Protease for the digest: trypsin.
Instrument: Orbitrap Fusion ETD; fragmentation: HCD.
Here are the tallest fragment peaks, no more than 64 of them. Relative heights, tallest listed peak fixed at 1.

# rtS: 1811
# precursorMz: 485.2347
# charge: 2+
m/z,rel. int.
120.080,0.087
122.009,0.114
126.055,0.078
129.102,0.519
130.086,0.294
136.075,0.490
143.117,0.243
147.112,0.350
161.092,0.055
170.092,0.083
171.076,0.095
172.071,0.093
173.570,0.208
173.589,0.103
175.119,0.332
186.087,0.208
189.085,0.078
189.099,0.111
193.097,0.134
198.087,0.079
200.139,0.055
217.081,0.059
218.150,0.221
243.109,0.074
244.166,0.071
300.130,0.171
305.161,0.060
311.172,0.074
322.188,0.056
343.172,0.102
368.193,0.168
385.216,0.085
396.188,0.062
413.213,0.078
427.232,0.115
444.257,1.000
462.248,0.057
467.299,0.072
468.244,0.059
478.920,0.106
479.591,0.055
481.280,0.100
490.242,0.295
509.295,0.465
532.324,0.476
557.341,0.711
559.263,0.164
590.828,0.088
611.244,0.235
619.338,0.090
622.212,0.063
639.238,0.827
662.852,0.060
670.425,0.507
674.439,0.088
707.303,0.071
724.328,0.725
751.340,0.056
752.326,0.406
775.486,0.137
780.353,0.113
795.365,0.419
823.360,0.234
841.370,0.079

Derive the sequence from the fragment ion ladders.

Precursor m/z = 485.2347, charge = 2+, neutral mass = 968.455 Da.

b series from the N-terminal end, starting value H+ (1.007):
b ion 343.172: +342.165 = a mass that would fit R + W
b ion 490.242: +147.070 = F
b ion 639.238: +148.996 = C(+45.99)
b ion 752.326: +113.088 = L/I
b ion 823.360: +71.034 = A
Interval from the last b ion to the full peptide (MH+ less H2O): 128.09 = K

These singly charged ions give only part of the sequence: (342.165 Da)FC[Methylthio]LAK. L = Leu or Ile.

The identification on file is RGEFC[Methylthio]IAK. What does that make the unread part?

RGE accounts for the 342.165 gap (calc. 342.165).
The peptide's calculated mass is 968.457 Da.

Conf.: 98%
Annotated peaks: immonium F (120.08), y1-H2O (129.10), y1-NH3 (130.09), y1 (147.11), y2-H2O (200.14), y2 (218.15), b3 (343.17), a4 (462.25), b4 (490.24), a5 (611.24), b5-NH3 (622.21), b5 (639.24), a6 (724.33), b6 (752.33), a7 (795.37), b7 (823.36)
Likely interfering peptide: GGGQIIPTAR (2+, m/z 485.28): b3 (172.07), y1 (175.12), b4 (300.13), b5 (413.21), y4 (444.26), y5 (557.34), y6 (670.43)